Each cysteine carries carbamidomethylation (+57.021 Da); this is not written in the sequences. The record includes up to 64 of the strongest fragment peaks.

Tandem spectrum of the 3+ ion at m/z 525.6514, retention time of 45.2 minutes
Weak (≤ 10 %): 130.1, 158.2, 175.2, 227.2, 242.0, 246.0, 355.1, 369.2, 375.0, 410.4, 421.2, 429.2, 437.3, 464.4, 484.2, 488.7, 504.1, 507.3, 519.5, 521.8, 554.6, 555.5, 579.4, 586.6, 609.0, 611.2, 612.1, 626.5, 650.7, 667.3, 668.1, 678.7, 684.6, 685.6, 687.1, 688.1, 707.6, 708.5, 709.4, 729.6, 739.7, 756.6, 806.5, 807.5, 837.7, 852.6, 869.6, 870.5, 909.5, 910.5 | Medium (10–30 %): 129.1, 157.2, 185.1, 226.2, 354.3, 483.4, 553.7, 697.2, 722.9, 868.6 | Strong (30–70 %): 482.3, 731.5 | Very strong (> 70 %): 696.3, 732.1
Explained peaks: 175.2: y1 | 482.3: y4 | 707.6: y6 | 354.3: y6++ | 553.7: y9++ | 696.3: y12++ | 731.5: y13++ | 185.1: b2 | 626.5: b6 | 868.6: b8 | 157.2: a2 or y1-H2O | 708.5: y6 isotope | 869.6: b8 isotope
Peptide: IAGLDRIEPKPLPR
Conf.: 0.99
Chemical formula: C71H123N21O19; Precursor error: +1.2 ppm; Explained intensity: 46%; Bonds covered: 7 of 13; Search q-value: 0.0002; Organism: Methylorubrum extorquens; Residues whose order the peaks leave open: G3-D5, I7-E8, P9-K10, P11-P13

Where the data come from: Sample origin: Methylorubrum extorquens PA1. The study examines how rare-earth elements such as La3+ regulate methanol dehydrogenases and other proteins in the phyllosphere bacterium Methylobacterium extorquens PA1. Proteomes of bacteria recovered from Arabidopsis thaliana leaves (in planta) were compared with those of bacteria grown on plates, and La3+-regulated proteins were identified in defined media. Cells lysed in 8 M urea by sonication, reduced with TCEP, alkylated with iodoacetamide, trypsin-digested, C18-desalted; nanoLC on a 50 cm EASY-Spray C18 column, Orbitrap Fusion DDA top-speed with HCD and ion-trap MS2. Experimental condition: strain: PA1; material: bacterial cells. enzyme=trypsin. Fragmentation: HCD; instrument: Orbitrap Fusion. Fragment masses are of low resolution, good to about 0.5 m/z.